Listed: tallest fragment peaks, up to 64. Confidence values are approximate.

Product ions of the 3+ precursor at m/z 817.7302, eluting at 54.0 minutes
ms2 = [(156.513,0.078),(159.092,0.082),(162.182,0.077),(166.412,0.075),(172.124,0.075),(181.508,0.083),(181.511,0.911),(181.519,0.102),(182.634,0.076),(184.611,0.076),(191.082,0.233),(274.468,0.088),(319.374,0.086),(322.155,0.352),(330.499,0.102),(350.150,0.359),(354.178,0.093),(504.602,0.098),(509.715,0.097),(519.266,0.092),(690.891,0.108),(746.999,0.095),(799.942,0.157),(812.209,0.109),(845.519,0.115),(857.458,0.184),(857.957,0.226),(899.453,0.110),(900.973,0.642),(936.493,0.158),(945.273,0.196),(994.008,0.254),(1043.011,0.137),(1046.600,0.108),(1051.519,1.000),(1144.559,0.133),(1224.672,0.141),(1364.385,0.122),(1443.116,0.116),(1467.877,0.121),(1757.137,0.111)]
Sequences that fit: {"YWDDASDAFRPGEGSLLPLWR": 0.90}
Calculated monoisotopic mass: 2450.1655 Da
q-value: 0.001
Precursor neutral mass: 2450.169 Da
Stretches of unproven order: A8-F9, P11-R21
Ions assigned: 159.092 = immonium W | 322.155 = a2 | 350.150 = b2 | 690.891 = y12 2+ | 799.942 = y14 2+ | 857.458 = y15 2+ | 857.957 = y15 2+ 13C | 900.973 = y16 2+ | 936.493 = y17 2+ | 994.008 = y18 2+ | 1043.011 = y19-NH3 2+ | 1051.519 = y19 2+ | 1144.559 = y20 2+ | 1224.672 = y11

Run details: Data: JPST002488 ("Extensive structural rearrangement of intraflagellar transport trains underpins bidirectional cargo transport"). Sample species: Chlamydomonas reinhardtii. Conditions of this sample: strain: CC-4422 (dhc1b-3, mt+); genotype: dhc1b-3 temperature-sensitive dynein-2 heavy chain mutant; material: cilia; treatment: 34 °C for 10 hours, in situ DSSO cross-linking; medium: Tris-acetate-phosphate (TAP); extract: DSSO cross-linked peptides, size exclusion chromatography fraction; fraction: SEC A3. The digestion used trypsin. For these measurements the instrument was Orbitrap Eclipse.